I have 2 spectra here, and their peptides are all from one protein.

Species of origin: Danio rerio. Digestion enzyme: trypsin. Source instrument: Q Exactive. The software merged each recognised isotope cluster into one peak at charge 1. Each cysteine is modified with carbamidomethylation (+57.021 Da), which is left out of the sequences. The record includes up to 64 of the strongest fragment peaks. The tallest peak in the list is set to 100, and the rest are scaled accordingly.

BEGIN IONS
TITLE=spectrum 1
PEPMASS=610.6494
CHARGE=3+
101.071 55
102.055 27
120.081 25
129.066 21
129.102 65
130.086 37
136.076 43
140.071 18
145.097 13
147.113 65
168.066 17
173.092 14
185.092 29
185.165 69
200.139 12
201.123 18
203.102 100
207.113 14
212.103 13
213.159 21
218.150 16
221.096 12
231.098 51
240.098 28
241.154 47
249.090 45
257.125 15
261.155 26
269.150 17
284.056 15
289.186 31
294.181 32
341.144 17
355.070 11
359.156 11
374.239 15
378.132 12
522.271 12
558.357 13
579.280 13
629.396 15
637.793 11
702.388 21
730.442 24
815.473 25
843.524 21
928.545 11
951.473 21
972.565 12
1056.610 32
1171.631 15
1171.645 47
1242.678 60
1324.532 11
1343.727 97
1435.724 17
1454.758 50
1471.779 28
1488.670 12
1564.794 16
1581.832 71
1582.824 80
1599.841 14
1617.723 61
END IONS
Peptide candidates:
1. TEQQTADQLLARADAAK (confidence 99%)
Annotation:
imm Q	101.071
imm E	102.055
y_1-H2O	129.102
y_1-NH3	130.086
y_3^2+	145.097
y_1	147.113
int. TA	173.092
y_2-H2O	200.139
y_2-NH3	201.123
a_2	203.102
y_2	218.150
b_2	231.098
int. QQ	257.125
y_3	289.186
b_3-H2O	341.144
b_3	359.156
y_7	702.388
y_8	815.473
y_10	1056.610
y_11	1171.645
y_12	1242.678
y_13	1343.727
y_14-NH3	1454.758
y_14	1471.779
y_15-H2O	1581.832
y_15-NH3	1582.824
y_15	1599.841

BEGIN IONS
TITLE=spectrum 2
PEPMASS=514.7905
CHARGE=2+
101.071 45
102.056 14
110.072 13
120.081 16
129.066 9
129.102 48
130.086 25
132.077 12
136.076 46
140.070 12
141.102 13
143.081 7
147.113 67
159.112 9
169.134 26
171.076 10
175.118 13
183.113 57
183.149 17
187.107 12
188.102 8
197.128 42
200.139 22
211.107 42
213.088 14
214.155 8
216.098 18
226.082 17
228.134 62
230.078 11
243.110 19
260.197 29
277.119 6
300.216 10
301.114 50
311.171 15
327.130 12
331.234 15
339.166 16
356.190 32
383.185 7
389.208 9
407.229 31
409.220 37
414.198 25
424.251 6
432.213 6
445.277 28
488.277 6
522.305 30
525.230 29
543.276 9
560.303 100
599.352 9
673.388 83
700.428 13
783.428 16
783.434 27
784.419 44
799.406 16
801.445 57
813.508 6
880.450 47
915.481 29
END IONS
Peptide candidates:
1. LNQIDNALK (confidence 99%)
Annotation:
imm Q	101.071
y_1-H2O	129.102
y_1-NH3	130.086
y_1	147.113
a_2	200.139
b_2-NH3	211.107
b_2	228.134
int. DN	230.078
int. NQ	243.110
y_2	260.197
int. DNA	301.114
y_3	331.234
b_3-NH3	339.166
b_3	356.190
int. IDNA	414.198
y_4	445.277
y_5-NH3	543.276
y_5	560.303
y_6	673.388
y_7-H2O	783.434
y_7-NH3	784.419
y_7	801.445
y_8	915.481

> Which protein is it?
Laminin subunit gamma-1 (lamc1, Q1LVF0).